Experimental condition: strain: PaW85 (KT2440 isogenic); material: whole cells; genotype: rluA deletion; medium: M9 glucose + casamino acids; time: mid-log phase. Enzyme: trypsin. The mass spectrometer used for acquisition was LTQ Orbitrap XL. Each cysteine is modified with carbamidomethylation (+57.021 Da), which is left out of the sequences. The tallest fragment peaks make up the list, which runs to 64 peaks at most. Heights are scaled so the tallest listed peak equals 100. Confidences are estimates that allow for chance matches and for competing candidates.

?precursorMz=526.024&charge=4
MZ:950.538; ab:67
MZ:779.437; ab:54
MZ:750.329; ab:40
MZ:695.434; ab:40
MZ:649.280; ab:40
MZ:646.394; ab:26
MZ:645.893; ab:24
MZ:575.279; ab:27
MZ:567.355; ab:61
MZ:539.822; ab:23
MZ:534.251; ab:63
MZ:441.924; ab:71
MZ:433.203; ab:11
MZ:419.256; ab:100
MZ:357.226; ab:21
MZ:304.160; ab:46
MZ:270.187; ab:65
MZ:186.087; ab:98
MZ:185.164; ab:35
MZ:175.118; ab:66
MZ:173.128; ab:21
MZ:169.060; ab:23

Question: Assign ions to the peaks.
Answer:
a2: 173.128
y1: 175.118
y2: 304.160
b3: 357.226
y3: 433.203
y4: 534.251
b5: 567.355
b6-18: 646.394
y5: 649.280
y6: 750.329
b7: 779.437

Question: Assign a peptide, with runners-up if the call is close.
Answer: SLRPLPDKHHGLTDTEQ(+0.98)R (confident, 99%)

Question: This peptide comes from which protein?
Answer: Lysine--tRNA ligase (lysS, Q88MS3), residues 144 to 161.

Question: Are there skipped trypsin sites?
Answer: 1 left uncut: after K8.

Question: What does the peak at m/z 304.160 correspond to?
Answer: m/z 304.160 is labelled y2, which refers to the last 2 residues (QR), charge 1+.